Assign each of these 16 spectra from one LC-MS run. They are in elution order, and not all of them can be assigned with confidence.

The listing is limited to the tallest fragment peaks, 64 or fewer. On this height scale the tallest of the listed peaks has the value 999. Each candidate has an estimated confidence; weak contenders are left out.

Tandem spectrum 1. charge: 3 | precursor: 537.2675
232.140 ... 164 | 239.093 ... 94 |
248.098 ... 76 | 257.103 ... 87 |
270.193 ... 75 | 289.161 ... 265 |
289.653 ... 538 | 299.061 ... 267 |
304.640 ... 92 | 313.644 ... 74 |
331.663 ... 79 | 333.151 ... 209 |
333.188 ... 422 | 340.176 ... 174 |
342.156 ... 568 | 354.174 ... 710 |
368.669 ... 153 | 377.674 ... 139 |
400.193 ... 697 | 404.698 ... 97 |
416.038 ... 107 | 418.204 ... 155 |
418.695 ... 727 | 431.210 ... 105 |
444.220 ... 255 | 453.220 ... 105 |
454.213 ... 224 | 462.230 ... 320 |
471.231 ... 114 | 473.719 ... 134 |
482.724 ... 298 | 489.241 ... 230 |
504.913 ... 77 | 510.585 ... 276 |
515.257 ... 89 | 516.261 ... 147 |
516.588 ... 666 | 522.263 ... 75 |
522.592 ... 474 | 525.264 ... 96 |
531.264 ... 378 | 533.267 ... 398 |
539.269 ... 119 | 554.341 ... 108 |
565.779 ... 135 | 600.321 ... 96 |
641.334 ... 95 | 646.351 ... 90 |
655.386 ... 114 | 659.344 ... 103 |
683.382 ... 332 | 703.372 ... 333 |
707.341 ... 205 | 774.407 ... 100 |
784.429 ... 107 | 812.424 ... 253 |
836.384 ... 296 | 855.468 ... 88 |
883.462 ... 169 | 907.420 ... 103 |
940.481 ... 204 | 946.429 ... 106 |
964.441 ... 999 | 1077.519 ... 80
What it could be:
* IRGVQEEAGLAETGR plus an aluminium ion in place of three protons (+23.958 Da), site not determined (confidence 0.90)
Source protein: ATP synthase subunit alpha (CTHT_0073120, G0SHR7)
Assigned peaks:
232.14: y2
270.19: b2
333.19: y3
354.17: b6 2+
418.70: b7 2+
444.22: y4-H2O
454.21: b8 2+
462.23: y4
473.72: b9-H2O 2+
482.72: b9 2+
515.26: y5-H2O
531.26: precursor-H2O 3+
533.27: y5
539.27: b10 2+
554.34: b5
565.78: b11-H2O 2+
646.35: y6
703.37: y7
707.34: b6
774.41: y8
836.38: b7
907.42: b8
946.43: b9-H2O
964.44: b9
1077.52: b10

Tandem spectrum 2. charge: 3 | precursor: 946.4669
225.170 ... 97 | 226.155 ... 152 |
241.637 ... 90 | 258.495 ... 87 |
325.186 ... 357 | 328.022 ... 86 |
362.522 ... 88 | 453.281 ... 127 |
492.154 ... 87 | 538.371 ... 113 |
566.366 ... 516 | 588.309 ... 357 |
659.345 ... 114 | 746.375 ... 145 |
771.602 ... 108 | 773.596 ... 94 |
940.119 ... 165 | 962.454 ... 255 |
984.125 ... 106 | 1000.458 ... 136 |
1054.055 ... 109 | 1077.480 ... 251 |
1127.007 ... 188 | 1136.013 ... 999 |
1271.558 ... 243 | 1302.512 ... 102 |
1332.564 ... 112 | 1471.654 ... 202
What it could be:
* KPNLIPSSSSQNLAQGHDESSAPSQTR isolated at M+1 (confidence 0.90)
Formula: C116H190N38O45; Matched intensity: 75%; Source protein: Nucleoporin NUP53 (NUP53, G0S156)
Assigned peaks:
226.16: b2
325.19: int(PNL)
453.28: b4
538.37: a5
566.37: b5
588.31: y5
659.35: y6
746.38: y7
940.12: precursor-H2O 3+
962.45: y9
1000.46: y19 2+
1077.48: y10
1127.01: y22-H2O 2+
1136.01: y22 2+
1271.56: y12

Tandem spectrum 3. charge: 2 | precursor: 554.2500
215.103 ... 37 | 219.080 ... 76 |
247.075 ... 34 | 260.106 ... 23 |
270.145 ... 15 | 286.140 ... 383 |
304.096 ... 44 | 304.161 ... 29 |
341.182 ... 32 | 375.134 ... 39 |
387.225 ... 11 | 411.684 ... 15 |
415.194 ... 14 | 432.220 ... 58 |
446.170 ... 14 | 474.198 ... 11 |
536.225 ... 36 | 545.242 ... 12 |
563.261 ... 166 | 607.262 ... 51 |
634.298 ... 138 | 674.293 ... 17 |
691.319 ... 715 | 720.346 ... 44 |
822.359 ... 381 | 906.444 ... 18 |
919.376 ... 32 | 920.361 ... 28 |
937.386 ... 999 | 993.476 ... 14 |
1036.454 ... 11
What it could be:
* AVDMGAMQER (confidence 0.99)
Formula: C43H74N14O16S2; Matched intensity: 93%; Source protein: ATP synthase subunit beta (CTHT_0006240, G0RYC9); Cleavage: one end was not made by the enzyme
Assigned peaks:
215.10: int(VD)
219.08: int(DM-CO)
247.08: int(DM)
260.11: int(MQ)
286.14: b3
304.10: int(DMG)
304.16: y2
375.13: int(DMGA)
411.68: y7 2+
415.19: y3-NH3
432.22: y3
474.20: b5
545.24: b6
563.26: y4
634.30: y5
674.29: y6-NH3
691.32: y6
822.36: y7
919.38: y8-H2O
920.36: y8-NH3
937.39: y8
1036.45: y9

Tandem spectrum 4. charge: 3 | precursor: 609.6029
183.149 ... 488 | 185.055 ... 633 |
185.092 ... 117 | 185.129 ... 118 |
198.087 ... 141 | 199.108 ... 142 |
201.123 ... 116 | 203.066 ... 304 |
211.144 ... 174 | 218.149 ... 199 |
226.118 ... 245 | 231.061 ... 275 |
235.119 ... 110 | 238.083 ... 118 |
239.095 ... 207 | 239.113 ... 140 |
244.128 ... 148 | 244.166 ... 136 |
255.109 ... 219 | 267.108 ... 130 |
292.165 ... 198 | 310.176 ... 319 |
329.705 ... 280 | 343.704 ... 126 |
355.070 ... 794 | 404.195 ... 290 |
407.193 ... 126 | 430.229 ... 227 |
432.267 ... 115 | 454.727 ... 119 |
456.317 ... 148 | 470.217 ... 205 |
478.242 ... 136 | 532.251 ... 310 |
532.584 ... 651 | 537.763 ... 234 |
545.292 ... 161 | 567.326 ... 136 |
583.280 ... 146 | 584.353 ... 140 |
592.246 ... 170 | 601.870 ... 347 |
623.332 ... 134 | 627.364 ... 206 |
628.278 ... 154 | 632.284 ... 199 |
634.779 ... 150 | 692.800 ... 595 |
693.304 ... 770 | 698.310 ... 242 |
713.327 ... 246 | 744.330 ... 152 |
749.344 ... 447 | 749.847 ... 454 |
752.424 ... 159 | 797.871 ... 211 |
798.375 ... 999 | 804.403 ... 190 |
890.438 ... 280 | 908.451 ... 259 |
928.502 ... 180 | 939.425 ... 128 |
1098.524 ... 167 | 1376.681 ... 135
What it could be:
* DDPIERC(+57.02)PEC(+57.02)GSVYK isolated at M+2 (confidence 0.99)
Formula: C75H117N21O28S2; Matched intensity: 39%; Source protein: Cytochrome c oxidase subunit 4, mitochondrial (CTHT_0072400, G0SFW7)
Assigned peaks:
203.07: a2
231.06: b2
292.17: y2-H2O
310.18: y2
470.22: y8 2+
532.25: y13 3+
532.58: y13 3+ iso1
628.28: y10 2+
692.80: y11 2+
693.30: y11 2+ iso1
713.33: y6
749.34: y12 2+
749.85: y12 2+ iso1
797.87: y13 2+
798.38: y13 2+ iso1
939.43: y8

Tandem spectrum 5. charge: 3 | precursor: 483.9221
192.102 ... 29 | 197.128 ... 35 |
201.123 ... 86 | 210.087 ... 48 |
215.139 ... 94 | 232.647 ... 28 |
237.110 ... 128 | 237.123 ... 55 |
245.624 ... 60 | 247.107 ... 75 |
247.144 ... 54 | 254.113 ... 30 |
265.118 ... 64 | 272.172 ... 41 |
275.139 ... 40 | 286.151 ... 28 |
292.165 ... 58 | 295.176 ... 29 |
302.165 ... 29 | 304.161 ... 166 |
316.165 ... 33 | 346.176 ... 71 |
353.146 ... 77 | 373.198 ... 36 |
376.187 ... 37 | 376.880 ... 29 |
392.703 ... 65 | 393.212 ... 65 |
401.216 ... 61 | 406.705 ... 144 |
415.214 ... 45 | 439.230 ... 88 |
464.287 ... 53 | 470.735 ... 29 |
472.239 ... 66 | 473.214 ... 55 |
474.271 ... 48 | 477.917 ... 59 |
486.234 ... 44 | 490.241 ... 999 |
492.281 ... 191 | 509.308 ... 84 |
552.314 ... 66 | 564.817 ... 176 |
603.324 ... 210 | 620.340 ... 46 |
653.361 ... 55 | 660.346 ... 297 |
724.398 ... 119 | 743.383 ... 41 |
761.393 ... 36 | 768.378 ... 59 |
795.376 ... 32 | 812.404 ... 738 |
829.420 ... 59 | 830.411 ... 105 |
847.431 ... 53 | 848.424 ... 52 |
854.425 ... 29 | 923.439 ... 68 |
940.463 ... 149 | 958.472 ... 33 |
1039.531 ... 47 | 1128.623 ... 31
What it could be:
* KYTVQS(-18.01)TGIWER (confidence 0.45)
* KYTVQST(-18.01)GIWER (confidence 0.45)
Source protein: NADH-ubiquinone oxidoreductase-like protein (CTHT_0063510, G0SEF0)
Assigned peaks under the best match:
201.12: int(TV)
237.11: y3-NH3 2+
237.12: int(YT-CO)
245.62: y3 2+
247.11: int(YT-H2O)
265.12: int(YT)
275.14: b2-NH3
286.15: y2-H2O
292.17: b2
302.17: y4 2+
304.16: y2
376.19: b3-NH3
393.21: b3
406.71: y7-H2O 2+
415.21: b8-H2O 2+
464.29: a4
470.74: y8-H2O 2+
473.21: y3-NH3
474.27: b4-H2O
477.92: precursor-H2O 3+
486.23: int(GIWE)
490.24: y3
492.28: b4
603.32: y4
620.34: b5
660.35: y5
743.38: y6-H2O
761.39: y6
812.40: y7-H2O
829.42: b8-H2O
830.41: y7
847.43: b8
940.46: y8-H2O
958.47: y8
1039.53: y9-H2O

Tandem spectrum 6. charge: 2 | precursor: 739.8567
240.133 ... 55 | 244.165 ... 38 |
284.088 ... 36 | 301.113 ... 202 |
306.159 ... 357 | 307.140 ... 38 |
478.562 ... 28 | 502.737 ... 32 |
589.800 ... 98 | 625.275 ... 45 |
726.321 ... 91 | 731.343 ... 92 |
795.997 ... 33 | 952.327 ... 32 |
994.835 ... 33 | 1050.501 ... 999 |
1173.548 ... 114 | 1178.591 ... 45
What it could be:
* NGEKPNITGFDMR (confidence 0.90)
Formula: C62H99N19O21S; Matched intensity: 88%; Source protein: Uncharacterized protein (CTHT_0025810, G0S681); Cleavage: one end was not made by the enzyme
Assigned peaks:
284.09: b3-NH3
301.11: b3
306.16: y2
589.80: y10 2+
625.28: y5
726.32: y6
731.34: precursor-NH3 2+
1050.50: y9
1173.55: b11
1178.59: y10

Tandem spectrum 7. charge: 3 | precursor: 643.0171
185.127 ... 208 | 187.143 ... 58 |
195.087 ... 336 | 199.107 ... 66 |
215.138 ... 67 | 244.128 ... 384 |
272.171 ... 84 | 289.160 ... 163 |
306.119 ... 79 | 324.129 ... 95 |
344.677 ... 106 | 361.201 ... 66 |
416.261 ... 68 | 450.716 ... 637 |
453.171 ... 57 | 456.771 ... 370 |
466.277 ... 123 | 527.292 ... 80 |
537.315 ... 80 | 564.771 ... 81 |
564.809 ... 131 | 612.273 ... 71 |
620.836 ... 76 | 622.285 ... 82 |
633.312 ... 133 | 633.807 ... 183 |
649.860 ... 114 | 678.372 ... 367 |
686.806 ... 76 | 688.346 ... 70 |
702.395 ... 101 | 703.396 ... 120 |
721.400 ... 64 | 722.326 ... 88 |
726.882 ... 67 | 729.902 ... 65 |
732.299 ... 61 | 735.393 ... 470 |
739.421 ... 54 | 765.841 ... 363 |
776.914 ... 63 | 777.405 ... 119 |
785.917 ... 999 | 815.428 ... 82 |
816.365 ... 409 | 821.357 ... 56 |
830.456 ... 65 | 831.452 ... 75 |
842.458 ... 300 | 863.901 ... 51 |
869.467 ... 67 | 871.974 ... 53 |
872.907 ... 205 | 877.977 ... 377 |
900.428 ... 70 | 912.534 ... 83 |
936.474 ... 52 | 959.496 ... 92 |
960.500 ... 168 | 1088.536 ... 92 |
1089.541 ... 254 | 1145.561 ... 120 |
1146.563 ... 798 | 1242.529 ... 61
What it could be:
* TAALTNGGITN(+0.98)GVTGAVRPR (confidence 0.90)
Formula: C80H139N27O28; Matched intensity: 38%; Source protein: Putative exocyst complex component sec10 protein (CTHT_0059750, G0SEU6)
Assigned peaks:
244.13: b3
272.17: y2
456.77: y9 2+
564.81: y11 2+
649.86: y13 2+
678.37: y14 2+
726.88: y15-NH3 2+
735.39: y15 2+
739.42: y7-NH3
776.91: y16-H2O 2+
777.41: y16-NH3 2+
785.92: y16 2+
842.46: y17 2+
869.47: y18-NH3 2+
877.98: y18 2+
912.53: y9

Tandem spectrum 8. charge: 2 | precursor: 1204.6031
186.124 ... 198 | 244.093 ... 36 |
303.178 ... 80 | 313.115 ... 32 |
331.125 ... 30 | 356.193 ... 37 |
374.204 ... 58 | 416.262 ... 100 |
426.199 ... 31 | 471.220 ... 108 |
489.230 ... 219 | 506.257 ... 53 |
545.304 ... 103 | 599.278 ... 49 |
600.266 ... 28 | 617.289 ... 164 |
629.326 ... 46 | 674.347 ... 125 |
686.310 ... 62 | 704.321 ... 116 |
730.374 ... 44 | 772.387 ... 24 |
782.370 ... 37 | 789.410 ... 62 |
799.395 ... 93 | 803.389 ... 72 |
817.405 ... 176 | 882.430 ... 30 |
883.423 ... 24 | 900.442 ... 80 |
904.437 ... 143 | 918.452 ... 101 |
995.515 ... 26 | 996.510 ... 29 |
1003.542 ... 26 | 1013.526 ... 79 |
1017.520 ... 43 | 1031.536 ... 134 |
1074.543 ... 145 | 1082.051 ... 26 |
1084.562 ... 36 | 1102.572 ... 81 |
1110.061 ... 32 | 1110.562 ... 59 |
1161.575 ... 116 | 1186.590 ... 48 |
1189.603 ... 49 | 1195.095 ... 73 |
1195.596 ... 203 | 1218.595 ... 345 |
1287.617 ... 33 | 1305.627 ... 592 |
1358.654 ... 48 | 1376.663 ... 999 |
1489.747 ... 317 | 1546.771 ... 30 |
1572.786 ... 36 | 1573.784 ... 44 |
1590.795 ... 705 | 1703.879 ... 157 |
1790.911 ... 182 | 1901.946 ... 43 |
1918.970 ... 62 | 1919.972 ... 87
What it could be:
* STGKDQSITIASGSGLTEEEIQR isolated at M+1 (confidence 0.99)
Formula: C98H167N29O41; Matched intensity: 94%; Source protein: Iron-sulfur cluster biogenesis chaperone, mitochondrial (CTHT_0033740, G0S5V3)
Assigned peaks:
186.12: int(GK)
244.09: int(DQ)
303.18: y2
313.12: int(DQS-H2O)
331.13: int(DQS)
356.19: b4-H2O
374.20: b4
416.26: y3
471.22: b5-H2O
489.23: b5
545.30: y4
599.28: b6-H2O
600.27: b6-NH3
617.29: b6
674.35: y5
686.31: b7-H2O
704.32: b7
789.41: a8
799.40: b8-H2O
803.39: y6
817.41: b8
900.44: b9-H2O
904.44: y7
918.45: b9
1003.54: a10
1013.53: b10-H2O
1017.52: y8
1031.54: b10
1074.54: y9
1084.56: b11-H2O
1102.57: b11
1110.06: y21 2+
1110.56: y21 2+ iso1
1161.58: y10
1189.60: b12
1195.10: precursor-H2O 2+
1195.60: precursor-NH3 2+
1218.60: y11
1287.62: y12-H2O
1305.63: y12
1358.65: y13-H2O
1376.66: y13
1489.75: y14
1572.79: y15-H2O
1573.78: y15-NH3
1590.80: y15
1703.88: y16
1790.91: y17
1901.95: y18-NH3
1918.97: y18
1919.97: y18 iso1

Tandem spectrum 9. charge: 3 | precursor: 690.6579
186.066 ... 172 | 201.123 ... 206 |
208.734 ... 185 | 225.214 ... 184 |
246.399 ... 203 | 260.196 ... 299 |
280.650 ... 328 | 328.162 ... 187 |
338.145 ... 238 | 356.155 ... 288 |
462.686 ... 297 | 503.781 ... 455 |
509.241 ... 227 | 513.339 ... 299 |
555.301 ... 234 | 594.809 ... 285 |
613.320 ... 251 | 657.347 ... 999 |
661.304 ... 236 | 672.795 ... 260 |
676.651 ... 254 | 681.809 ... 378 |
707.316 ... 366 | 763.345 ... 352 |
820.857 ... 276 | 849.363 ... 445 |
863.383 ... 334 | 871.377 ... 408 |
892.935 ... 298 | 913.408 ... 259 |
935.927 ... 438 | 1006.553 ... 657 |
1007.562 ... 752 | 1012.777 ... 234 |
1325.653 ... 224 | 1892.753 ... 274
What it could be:
* TVKTDYPLIDNDPHFTR and a calcium ion in place of two protons (+37.947 Da), position not fixed by the fragments (confidence 0.90)
Source protein: NADH-ubiquinone oxidoreductase-like protein (CTHT_0011100, G0S0S8)
Assigned peaks:
201.12: b2
280.65: y4 2+
462.69: y7 2+
657.35: y5
681.81: y11 2+
707.32: b12 2+
763.35: y12 2+
820.86: y13 2+
871.38: y14 2+

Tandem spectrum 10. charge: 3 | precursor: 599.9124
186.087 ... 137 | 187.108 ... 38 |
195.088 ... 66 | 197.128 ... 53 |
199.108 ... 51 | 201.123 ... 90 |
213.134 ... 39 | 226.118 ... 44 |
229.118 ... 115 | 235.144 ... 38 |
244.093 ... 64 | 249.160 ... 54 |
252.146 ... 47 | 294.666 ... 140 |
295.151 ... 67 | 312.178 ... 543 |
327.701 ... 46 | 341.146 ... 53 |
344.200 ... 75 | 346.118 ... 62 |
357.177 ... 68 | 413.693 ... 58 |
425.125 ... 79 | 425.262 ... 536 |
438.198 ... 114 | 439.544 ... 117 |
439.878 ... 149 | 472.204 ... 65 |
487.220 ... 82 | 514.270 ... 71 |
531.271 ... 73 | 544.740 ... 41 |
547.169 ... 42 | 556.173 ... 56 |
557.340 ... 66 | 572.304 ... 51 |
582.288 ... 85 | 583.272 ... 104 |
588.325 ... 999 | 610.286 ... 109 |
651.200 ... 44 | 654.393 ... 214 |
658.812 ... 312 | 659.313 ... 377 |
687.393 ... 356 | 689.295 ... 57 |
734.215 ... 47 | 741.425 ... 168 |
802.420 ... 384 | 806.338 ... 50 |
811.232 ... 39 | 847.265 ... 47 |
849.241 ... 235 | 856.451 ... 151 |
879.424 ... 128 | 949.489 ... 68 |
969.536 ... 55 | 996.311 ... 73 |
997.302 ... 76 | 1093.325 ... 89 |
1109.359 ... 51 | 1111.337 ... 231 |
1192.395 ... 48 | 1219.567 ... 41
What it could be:
* NAC(+57.02)GSGYDFDVYIHR and an aluminium ion in place of three protons (+23.958 Da), position not fixed by the fragments (confidence 0.90)
Source protein: NADH dehydrogenase [ubiquinone] flavoprotein 1, mitochondrial (CTHT_0040970, G0SA46)
Assigned peaks:
186.09: b2
213.13: y3 2+
294.67: y4 2+
295.15: y2-NH3
312.18: y2
344.20: y5 2+
346.12: b3
425.26: y3
544.74: y8 2+
588.33: y4
687.39: y5
689.30: y11-H2O 2+
802.42: y6
849.24: b8
949.49: y7
996.31: b9
1093.33: b10-H2O
1111.34: b10
1192.40: b11-H2O

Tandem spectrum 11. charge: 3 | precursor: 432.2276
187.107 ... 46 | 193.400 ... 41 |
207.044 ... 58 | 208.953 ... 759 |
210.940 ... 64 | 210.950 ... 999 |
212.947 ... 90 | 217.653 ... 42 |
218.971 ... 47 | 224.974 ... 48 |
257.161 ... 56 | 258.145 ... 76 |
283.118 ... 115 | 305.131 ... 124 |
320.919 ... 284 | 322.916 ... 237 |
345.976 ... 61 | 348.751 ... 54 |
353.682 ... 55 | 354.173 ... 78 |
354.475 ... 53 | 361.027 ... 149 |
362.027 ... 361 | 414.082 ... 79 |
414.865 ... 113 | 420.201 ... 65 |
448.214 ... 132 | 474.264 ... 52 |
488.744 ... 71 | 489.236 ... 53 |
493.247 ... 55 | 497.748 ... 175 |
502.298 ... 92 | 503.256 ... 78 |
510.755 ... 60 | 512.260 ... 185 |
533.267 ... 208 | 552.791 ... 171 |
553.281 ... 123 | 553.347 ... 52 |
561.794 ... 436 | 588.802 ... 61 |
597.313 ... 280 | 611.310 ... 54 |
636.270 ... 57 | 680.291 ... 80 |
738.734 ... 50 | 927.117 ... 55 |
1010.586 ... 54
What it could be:
* TAVALDAILNQK + a calcium ion in place of two protons (+37.947 Da) (site open) (confidence 0.90)
Source protein: ATP synthase subunit alpha (CTHT_0073120, G0SHR7)
Assigned peaks:
257.16: y2-H2O
258.15: y2-NH3
420.20: y7 2+
502.30: y4
503.26: y9-H2O 2+
512.26: y9 2+
552.79: y10-H2O 2+
553.28: y10-NH3 2+
561.79: y10 2+
588.80: y11-NH3 2+
597.31: y11 2+
680.29: b7

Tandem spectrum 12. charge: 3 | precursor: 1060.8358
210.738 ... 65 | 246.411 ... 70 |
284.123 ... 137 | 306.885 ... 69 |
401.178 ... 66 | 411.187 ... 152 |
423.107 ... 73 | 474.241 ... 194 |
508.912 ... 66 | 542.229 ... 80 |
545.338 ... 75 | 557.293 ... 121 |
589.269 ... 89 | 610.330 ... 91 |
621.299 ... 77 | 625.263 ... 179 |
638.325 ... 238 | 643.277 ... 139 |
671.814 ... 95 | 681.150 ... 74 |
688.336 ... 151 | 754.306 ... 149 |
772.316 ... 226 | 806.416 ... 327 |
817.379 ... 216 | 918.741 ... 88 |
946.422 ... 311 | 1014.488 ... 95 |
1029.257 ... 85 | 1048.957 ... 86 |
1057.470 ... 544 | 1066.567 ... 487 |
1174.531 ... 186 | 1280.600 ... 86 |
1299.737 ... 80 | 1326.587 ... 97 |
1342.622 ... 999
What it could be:
* FLPAPAQQNVPPESMTEPADLEEVDNANR isolated at M+1 (confidence 0.90)
Formula: C136H211N37O49S; Matched intensity: 64%; Source protein: Mitochondrial protein import protein mas5-like protein (CTHT_0067190, G0SGQ5)
Assigned peaks:
284.12: int(PAD)
411.19: int(PPES)
474.24: y4
542.23: int(PPESM)
589.27: y5
638.33: int(PAQQNV)
643.28: int(PPESMT)
671.81: y12 2+
688.34: y6
817.38: y7
946.42: y8
1048.96: y19-NH3 2+
1057.47: y19 2+
1066.57: b10
1174.53: y10
1342.62: y12

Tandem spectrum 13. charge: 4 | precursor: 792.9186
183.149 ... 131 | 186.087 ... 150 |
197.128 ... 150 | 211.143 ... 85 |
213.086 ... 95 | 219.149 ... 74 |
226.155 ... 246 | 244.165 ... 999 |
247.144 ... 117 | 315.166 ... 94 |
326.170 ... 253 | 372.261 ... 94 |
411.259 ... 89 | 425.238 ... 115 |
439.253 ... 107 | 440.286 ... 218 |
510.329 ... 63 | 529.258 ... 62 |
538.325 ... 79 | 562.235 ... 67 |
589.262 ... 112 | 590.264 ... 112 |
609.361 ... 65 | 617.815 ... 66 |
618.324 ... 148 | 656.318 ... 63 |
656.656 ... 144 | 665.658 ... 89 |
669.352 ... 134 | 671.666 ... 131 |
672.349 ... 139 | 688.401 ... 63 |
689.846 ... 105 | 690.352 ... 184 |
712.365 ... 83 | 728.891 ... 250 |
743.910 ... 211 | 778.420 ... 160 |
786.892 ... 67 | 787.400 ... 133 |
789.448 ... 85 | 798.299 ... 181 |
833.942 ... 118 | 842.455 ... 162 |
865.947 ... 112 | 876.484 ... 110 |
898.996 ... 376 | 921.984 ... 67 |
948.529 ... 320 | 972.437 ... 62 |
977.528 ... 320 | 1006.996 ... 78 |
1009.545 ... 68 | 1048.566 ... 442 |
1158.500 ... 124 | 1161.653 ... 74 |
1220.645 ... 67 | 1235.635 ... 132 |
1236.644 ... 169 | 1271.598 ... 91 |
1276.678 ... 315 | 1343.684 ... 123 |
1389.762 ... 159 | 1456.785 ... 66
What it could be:
* ISNVDAQGSGDNIVIQVIGEISNRGEEPKK isolated at M+2 (confidence 0.75)
* ISNVDAQGSGDNIVIQVIGEISNRGEEKPK isolated at M+2 (confidence 0.15)
Assigned peaks under the best match:
315.17: b3
372.26: y3
440.29: int(NIVI)
529.26: b5
669.35: y6-H2O
672.35: y12 2+
728.89: y13 2+
778.42: y14 2+
833.94: y15-NH3 2+
842.46: y15 2+
899.00: y16 2+
948.53: y17 2+
1158.50: b12
1271.60: b13
1343.68: y12
1456.79: y13

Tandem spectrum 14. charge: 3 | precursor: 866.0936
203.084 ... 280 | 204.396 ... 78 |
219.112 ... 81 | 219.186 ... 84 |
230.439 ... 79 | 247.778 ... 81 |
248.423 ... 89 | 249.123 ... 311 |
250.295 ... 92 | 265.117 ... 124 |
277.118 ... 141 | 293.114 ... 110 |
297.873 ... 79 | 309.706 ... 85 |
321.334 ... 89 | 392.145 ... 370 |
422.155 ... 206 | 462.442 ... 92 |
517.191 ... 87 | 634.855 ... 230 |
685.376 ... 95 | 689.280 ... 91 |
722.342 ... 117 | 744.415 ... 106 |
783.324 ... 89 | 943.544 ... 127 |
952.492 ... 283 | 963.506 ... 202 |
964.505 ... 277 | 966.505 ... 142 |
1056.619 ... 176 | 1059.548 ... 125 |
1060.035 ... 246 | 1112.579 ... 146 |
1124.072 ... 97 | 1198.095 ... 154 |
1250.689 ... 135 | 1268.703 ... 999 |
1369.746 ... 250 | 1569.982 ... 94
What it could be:
* AMFEDVYEELTPDLKKQMGE(-18.01)LK (confidence 0.30)
* something else (confidence 0.70)
Assigned peaks:
203.08: b2
249.12: int(FE-CO)
265.12: int(YE-CO)
277.12: int(FE)
293.11: int(YE)
392.15: int(FED)
422.16: int(YEE)
634.86: y11 2+
685.38: y12 2+
943.54: y8
952.49: y16 2+
1056.62: y9
1059.55: y18 2+
1124.07: y19 2+
1250.69: y11-H2O
1268.70: y11
1369.75: y12

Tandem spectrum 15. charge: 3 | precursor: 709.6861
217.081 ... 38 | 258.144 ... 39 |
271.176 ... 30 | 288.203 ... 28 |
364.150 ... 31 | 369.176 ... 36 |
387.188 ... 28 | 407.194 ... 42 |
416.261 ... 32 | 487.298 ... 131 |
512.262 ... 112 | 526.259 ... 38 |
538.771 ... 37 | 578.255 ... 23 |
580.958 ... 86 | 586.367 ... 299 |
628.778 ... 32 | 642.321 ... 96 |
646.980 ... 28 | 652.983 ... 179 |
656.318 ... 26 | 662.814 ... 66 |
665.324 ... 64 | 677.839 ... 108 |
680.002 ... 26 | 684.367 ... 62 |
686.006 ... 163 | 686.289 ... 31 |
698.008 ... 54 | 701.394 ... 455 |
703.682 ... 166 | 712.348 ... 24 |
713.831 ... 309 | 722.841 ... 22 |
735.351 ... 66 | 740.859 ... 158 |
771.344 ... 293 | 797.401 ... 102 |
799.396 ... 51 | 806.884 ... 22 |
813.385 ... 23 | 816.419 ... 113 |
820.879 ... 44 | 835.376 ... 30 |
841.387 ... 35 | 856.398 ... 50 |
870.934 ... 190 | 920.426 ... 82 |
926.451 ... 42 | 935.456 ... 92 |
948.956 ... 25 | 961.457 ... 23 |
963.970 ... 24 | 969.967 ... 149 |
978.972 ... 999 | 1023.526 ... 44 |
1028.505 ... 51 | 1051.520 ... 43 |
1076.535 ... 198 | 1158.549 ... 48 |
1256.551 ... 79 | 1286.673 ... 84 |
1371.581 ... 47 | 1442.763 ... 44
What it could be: unidentified

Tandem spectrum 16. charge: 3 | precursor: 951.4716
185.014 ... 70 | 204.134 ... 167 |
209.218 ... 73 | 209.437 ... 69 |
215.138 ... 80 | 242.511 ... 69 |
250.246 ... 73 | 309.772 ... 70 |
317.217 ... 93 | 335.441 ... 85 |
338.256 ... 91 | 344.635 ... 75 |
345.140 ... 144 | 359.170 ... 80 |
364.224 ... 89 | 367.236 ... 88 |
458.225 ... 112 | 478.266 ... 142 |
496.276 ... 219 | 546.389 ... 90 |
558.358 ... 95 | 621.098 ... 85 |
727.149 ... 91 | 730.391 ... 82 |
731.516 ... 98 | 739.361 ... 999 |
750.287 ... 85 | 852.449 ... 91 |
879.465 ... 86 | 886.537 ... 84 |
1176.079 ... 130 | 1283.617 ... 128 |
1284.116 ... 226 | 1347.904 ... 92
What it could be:
* TALTDSDSDVREAAAEAFDSLQQIIGK isolated at M+1 (confidence 0.60)
* something else (confidence 0.40)
Assigned peaks:
204.13: y2
317.22: y3
558.36: y5
886.54: y8
1283.62: y24 2+
1284.12: y24 2+ iso1

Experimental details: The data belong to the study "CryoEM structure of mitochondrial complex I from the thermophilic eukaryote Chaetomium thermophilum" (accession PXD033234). Biological source: Thermochaetoides thermophila. Conditions of this sample: material: purified mitochondrial complex I. The peptides come from proteins digested with trypsin. Data were collected with HCD fragmentation on Orbitrap Fusion Lumos.